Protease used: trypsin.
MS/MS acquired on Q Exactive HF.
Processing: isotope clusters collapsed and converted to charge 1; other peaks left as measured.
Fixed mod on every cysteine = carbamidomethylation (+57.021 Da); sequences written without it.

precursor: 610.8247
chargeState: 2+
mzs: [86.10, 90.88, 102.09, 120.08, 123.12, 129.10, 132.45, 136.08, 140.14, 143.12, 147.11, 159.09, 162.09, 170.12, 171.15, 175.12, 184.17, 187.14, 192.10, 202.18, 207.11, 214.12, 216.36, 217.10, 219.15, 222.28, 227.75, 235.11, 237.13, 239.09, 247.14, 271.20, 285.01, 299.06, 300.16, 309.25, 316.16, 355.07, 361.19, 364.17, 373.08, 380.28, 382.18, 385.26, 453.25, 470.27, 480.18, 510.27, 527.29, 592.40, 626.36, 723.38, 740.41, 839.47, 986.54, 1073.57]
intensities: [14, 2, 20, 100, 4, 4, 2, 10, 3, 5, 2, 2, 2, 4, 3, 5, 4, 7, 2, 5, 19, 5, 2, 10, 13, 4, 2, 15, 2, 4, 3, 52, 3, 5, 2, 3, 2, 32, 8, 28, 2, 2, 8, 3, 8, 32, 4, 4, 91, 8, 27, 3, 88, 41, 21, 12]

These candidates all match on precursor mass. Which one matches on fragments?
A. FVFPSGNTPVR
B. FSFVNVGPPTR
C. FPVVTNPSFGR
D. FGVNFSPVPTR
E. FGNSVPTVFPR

B.

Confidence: secure
Ions assigned:
mz,ion
175.12,y1
470.27,y4
527.29,y5
626.36,y6
740.41,y7
839.47,y8
986.54,y9
1073.57,y10
235.11,b2
382.18,b3
453.25,y4-NH3
510.27,y5-NH3
723.38,y7-NH3
217.10,b2-H2O
364.17,b3-H2O
207.11,a2
214.12,int VN
219.15,int FV-CO
247.14,int FV
361.19,int FVN
120.08,imm. F